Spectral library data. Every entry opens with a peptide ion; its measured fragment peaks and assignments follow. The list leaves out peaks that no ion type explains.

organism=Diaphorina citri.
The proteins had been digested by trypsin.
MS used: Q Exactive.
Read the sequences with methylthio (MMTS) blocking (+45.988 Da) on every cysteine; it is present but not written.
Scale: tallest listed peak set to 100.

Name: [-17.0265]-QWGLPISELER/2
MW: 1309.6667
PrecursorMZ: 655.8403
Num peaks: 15
102.06 8 immonium E
173.13 5 internal-IS-CO
175.12 14 y1
183.15 24 internal-LP-CO
201.12 7 internal-IS
211.14 5 internal-LP
215.14 8 internal-EL-CO
243.13 5 internal-EL
298.12 11 b2
327.15 5 a3
355.14 12 b3
422.23 17 y7²⁺
633.32 28 y5
746.41 9 y6
843.46 100 y7
Assignment confidence: 0.99

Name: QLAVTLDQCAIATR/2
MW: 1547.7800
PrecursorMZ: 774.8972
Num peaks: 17
175.12 68 y1
214.15 100 a2
224.14 57 b2-H2O
225.12 23 b2-NH3
242.15 81 b2
276.17 23 y2
295.18 68 b3-H2O
296.16 34 b3-NH3
313.19 93 b3
347.21 37 y3
460.29 23 y4
766.39 30 prec-NH3²⁺
766.90 52 prec-NH3²⁺+i
808.37 36 y7
923.41 59 y8
1036.49 29 y9
1137.54 64 y10
Assignment confidence: 0.99

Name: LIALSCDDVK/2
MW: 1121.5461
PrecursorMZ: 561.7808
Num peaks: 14
84.08 12 immonium K-NH3
86.10 100 immonium L/I
129.10 14 y1-H2O
130.09 4 y1-NH3
147.11 8 y1
157.13 7 internal-IA-CO
185.13 7 internal-IA
199.18 58 a2
227.17 16 b2
246.18 11 y2
298.21 10 b3
467.09 7 internal-SCDD
712.26 5 y6
896.38 19 y8
Assignment confidence: 0.99

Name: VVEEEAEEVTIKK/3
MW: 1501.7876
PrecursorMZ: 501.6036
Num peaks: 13
129.10 76 y1-H2O
130.09 11 y1-NH3
147.11 27 y1
171.15 100 a2
199.14 32 b2
257.20 11 y2-H2O
275.21 30 y2
358.16 11 internal-VEE
489.34 15 y4
643.83 16 y11-H2O²⁺
717.45 16 y6
917.53 21 y8
1046.57 12 y9
Assignment confidence: 0.99